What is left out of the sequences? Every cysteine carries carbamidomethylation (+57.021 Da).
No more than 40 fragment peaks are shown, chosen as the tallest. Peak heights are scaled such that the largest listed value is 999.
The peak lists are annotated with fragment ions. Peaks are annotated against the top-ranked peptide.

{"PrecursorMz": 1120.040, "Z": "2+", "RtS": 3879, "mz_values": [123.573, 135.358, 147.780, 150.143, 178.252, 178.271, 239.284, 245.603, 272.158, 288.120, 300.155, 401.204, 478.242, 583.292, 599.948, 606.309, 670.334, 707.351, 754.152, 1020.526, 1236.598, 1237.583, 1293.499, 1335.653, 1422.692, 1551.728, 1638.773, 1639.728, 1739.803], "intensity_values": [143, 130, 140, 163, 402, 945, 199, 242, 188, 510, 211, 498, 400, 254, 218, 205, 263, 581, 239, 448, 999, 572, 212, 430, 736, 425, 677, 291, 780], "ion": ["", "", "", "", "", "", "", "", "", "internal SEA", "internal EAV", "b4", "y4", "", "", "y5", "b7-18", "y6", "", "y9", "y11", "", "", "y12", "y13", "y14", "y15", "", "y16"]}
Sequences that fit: {"LSEAVTSESVTDEAITQTMAR": "confident"}
Modified residues: none
Calculated mass: 2238.0686 Da
Share of listed intensity explained: 62%
Species: Mus musculus

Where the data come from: The specimen is from Mus musculus. Recorded for this sample: material: kidney; time: adult; extract: 80S ribosome (monosome) proteins. Proteins were digested with trypsin. Fragment spectra were generated by HCD and measured on Orbitrap Fusion Lumos.